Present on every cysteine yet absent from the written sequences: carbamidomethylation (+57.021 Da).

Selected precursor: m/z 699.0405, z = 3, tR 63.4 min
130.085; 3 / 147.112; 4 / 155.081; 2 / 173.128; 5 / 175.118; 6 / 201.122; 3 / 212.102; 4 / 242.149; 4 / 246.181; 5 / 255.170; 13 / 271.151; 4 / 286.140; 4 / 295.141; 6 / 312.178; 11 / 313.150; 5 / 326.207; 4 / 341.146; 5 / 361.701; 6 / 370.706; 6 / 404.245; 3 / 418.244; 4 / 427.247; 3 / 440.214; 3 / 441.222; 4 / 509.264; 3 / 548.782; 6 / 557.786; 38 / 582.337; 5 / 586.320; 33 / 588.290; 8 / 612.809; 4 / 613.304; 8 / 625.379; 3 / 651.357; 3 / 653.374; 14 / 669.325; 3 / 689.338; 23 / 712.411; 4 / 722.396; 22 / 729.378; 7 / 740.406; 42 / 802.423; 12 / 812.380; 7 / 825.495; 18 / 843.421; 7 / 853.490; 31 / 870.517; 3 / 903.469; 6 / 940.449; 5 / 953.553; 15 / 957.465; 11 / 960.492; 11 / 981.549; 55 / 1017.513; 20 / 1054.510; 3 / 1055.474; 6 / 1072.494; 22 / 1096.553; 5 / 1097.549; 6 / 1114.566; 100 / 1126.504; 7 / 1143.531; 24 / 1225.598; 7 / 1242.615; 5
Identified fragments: 175.118 -> y(1); 312.178 -> y(2); 441.222 -> y(3); 588.290 -> y(4); 689.338 -> y(5); 802.423 -> y(6); 903.469 -> y(7); 960.492 -> y(8); 1017.513 -> y(9); 509.264 -> y(9)++; 1114.566 -> y(10); 557.786 -> y(10)++; 1242.615 -> y(11); 271.151 -> b(3); 582.337 -> b(6); 653.374 -> b(7); 740.406 -> b(8); 370.706 -> b(8)++; 853.490 -> b(9); 427.247 -> b(9)++; 981.549 -> b(10); 1096.553 -> y(10)-H2O; 1097.549 -> y(10)-NH3; 548.782 -> y(10)-H2O++; 1225.598 -> y(11)-NH3; 612.809 -> y(11)-H2O++; 613.304 -> y(11)-NH3++; 722.396 -> b(8)-H2O; 361.701 -> b(8)-H2O++; 418.244 -> b(9)-H2O++; 625.379 -> a(7); 712.411 -> a(8); 825.495 -> a(9); 953.553 -> a(10); 155.081 -> int(PG); 173.128 -> int(SL-CO); 201.122 -> int(SL); 212.102 -> int(PGG); 242.149 -> int(LQ); 313.150 -> int(PGGT)
Proposed peptide: GGRPTLASLQPGGTITFEHR - 0.99
PTMs: none
Elemental formula: C91H147N29O28
Precursor mass error: +1.3 ppm
Explained intensity: 74%
Cleavages seen: 15 of 19
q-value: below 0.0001
Observed mass: 2094.100 Da

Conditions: This one is from Lathyrus oleraceus. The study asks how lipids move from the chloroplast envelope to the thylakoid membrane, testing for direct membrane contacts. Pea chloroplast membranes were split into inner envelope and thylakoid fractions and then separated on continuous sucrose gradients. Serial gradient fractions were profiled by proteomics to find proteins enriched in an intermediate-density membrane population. Sample details: material: chloroplast membrane fraction; extract: sucrose gradient membrane fraction, in-gel tryptic digest. Enzymatic digestion was performed using trypsin. The instrument used was Orbitrap Eclipse.